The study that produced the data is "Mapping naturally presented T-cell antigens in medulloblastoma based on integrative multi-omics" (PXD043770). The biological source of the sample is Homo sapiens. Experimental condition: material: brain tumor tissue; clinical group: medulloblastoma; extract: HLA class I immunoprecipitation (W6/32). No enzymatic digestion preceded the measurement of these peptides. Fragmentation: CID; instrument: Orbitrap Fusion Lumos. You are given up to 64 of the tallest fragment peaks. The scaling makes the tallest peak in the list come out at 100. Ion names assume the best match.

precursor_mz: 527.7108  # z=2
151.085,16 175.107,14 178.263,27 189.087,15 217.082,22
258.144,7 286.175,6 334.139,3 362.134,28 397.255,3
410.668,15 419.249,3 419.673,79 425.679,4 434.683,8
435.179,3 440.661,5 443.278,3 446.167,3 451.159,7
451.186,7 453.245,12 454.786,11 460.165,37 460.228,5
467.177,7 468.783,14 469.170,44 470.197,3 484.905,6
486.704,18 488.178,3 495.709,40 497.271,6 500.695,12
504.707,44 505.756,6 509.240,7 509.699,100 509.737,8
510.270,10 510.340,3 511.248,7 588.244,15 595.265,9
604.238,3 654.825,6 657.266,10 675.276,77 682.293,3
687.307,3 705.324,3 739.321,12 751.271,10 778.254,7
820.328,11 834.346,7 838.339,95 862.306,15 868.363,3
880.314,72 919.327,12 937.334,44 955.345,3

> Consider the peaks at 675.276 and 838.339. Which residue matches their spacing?
Observed 163.063, residue mass 163.063, matched to tyrosine (Y).

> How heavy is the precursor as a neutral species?
The calculation (m/z − 1.00728) × 2 returns 1053.407 Da.

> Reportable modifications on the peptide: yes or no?
Yes. Modification list: oxidation on M6.

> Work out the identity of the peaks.
175.107 y2 +GV, 451.186 y4 +M[Oxidation]E, 588.244 y5 +H, 675.276 y6 +S, 838.339 y7 +Y, 419.673 y7^2+, 470.197 y8^2+ +T, 217.082 b2 +DT, 467.177 b4 +YS, 604.238 b5 +H, 751.271 b6 +M[Oxidation], 880.314 b7 +E, 440.661 b7^2+, 937.334 b8 +G, 469.170 b8^2+, 657.266 y6-H2O, 820.328 y7-H2O, 410.668 y7-H2O^2+, 362.134 b3-H2O, 862.306 b7-H2O, 919.327 b8-H2O, 460.165 b8-H2O^2+, 189.087 a2, 495.709 parent-CH4SO^2+

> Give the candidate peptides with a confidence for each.
DTYSHM[Oxidation]EGV
Chance of being right: 0.99